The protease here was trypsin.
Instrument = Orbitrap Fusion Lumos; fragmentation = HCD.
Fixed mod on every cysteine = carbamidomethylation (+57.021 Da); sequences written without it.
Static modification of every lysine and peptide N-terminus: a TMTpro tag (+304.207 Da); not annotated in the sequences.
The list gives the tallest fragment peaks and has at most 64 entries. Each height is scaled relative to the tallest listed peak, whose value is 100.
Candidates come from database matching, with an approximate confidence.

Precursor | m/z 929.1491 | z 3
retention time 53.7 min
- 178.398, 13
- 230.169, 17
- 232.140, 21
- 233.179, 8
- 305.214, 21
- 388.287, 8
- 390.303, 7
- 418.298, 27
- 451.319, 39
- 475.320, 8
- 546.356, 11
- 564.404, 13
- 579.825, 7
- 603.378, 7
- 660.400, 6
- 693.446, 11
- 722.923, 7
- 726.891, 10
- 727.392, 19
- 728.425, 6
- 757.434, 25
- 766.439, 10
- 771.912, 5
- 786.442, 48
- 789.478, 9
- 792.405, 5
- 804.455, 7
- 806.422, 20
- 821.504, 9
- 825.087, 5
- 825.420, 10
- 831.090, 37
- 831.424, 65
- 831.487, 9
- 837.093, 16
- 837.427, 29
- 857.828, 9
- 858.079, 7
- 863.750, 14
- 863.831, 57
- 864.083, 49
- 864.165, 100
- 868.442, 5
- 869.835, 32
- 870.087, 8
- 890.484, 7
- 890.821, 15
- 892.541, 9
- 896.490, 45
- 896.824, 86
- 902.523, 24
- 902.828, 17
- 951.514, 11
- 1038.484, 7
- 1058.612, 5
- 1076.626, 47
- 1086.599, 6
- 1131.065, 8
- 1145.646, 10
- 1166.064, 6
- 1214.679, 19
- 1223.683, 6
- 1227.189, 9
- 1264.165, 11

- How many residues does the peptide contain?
  Its length is 18 residues.

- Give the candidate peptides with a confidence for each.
  LGAGGGS[Phospho]PEKS[Phospho]PSAQELK
Reliability: 99%

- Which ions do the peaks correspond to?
  y1 (451.319), y2 (564.404), y3 (693.446), y4 (821.504), y5 (892.541), y7 (1076.626), y11^2 (951.514), b1 (418.298), b2 (475.320), b3 (546.356), b4 (603.378), b5 (660.400), b10^2 (771.912), y7-H2O (1058.612), y8-H3PO4 (1145.646), y9-H3PO4^2 (789.478), y11-H3PO4^2 (902.523), b7-H3PO4 (786.442), b10-H3PO4^2 (722.923), b11-H3PO4^2 (806.422), b15-NH3^2 (1038.484), a1 (390.303), precursor-H3PO4^3 (896.490), whole tag (305.214), precursor-H3PO4^3 13C (896.824)

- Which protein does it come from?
  E3 ubiquitin-protein ligase CHIP (STUB1, Q9UNE7), residues 13 to 30.